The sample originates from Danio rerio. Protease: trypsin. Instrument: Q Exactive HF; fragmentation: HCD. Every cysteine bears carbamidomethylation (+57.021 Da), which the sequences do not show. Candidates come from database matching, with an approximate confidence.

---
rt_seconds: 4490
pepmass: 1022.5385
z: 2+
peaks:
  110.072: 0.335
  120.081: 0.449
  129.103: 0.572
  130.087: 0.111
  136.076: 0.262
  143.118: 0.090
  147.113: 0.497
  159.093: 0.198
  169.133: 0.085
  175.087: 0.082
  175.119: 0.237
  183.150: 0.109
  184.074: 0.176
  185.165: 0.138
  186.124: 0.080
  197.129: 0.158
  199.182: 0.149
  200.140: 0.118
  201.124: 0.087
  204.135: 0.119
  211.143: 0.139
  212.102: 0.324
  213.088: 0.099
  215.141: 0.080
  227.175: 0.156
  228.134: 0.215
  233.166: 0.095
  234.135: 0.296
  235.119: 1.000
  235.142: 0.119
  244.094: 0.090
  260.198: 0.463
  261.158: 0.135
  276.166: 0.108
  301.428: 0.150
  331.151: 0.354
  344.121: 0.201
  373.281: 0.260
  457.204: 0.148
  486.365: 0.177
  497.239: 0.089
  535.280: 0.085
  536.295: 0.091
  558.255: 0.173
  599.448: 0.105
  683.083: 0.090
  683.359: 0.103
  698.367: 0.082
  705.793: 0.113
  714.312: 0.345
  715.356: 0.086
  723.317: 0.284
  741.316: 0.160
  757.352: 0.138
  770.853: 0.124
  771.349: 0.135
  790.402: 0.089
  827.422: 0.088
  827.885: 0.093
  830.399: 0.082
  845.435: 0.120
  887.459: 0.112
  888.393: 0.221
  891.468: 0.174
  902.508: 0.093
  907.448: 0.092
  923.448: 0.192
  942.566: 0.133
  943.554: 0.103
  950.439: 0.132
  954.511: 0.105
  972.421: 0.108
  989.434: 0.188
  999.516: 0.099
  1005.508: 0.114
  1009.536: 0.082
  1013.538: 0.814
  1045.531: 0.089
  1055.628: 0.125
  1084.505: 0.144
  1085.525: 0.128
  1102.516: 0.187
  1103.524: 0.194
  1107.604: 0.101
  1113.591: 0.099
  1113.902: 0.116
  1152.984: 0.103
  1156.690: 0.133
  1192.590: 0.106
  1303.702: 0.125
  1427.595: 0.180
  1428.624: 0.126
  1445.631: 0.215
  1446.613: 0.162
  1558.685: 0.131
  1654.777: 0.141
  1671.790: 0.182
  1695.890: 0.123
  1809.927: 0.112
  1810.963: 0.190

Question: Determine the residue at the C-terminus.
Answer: Residue: lysine (K).

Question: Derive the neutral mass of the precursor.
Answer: Using (m/z − 1.00728) × 2, the mass is 2043.062 Da.

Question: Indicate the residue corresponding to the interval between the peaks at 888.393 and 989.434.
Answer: The observed gap, 101.041, agrees with the residue mass of threonine (T), 101.048.

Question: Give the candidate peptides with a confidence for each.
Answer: HPNFNMFTINNDILLIK
Chance of being right: 0.99

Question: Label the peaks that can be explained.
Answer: 147.113 y1, 260.198 y2, 373.281 y3, 486.365 y4, 599.448 y5, 942.566 y8, 1055.628 y9, 1156.690 y10, 1695.890 y14, 1809.927 y15, 235.119 b2, 741.316 b6, 888.393 b7, 989.434 b8, 1102.516 b9, 1445.631 b12, 723.317 b12(2+), 1558.685 b13, 1671.790 b14, 129.103 y1-H2O, 130.087 y1-NH3, 331.151 b3-H2O, 972.421 b8-NH3, 1084.505 b9-H2O, 1427.595 b12-H2O, 1428.624 b12-NH3, 714.312 b12-H2O(2+), 770.853 b13-H2O(2+), 771.349 b13-NH3(2+), 1654.777 b14-NH3, 827.885 b14-NH3(2+), 1013.538 parent-H2O(2+), 197.129 int TI-H2O, 199.182 int IL-CO, 200.140 int IN-CO, 212.102 int PN, 215.141 int TI, 227.175 int IL, 228.134 int IN, 344.121 int NND, 457.204 int INND, 110.072 imm. H, 120.081 imm. F, 1103.524 b9 iso1

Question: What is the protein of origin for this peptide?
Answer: chymotrypsin (ctrb.2, Q1JPZ1), residues 109 to 125.

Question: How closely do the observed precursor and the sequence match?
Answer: Compared with the calculated m/z (1022.5379), the error amounts to +0.6 ppm.

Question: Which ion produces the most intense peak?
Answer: The peak at m/z 235.119 belongs to b2, i.e. the first 2 residues (HP), charge 1+.

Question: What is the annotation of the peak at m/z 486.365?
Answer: Identity of m/z 486.365: y4 - the last 4 residues (LLIK), charge 1+.